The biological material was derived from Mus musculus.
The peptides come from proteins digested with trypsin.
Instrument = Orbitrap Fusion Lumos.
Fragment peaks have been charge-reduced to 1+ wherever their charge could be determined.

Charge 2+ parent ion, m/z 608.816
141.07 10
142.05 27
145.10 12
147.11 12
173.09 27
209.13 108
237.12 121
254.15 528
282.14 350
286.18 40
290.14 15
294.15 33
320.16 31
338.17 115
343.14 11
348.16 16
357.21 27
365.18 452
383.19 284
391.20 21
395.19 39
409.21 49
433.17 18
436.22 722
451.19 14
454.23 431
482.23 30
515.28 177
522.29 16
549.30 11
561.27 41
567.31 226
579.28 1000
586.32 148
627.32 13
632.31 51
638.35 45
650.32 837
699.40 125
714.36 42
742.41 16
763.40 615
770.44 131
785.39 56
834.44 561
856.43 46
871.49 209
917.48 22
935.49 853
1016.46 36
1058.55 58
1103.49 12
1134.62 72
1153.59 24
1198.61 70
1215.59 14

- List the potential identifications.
  - LDPGAIM[+15.9949]EQVK, confident

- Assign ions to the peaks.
  147.11 [y1+]; 357.21 [y3-NH3+]; 365.18 [b4-H2O+]; 383.19 [b4+]; 409.21 [y7-NH3++]; 436.22 [b5-H2O+]; 454.23 [b5+]; 549.30 [b6-H2O+]; 567.31 [b6+]; 586.32 [y5-CH4SO+]; 632.31 [y5-H2O+]; 650.32 [y5+]; 699.40 [y6-CH4SO+]; 763.40 [y6+]; 770.44 [y7-CH4SO+]; 834.44 [y7+]

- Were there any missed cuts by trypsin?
  None.

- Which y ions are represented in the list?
  y1, y5, y6 and y7.

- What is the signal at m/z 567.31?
  The peak at m/z 567.31 is assigned to b6+, which represents the first 6 residues (LDPGAI), charge 1+.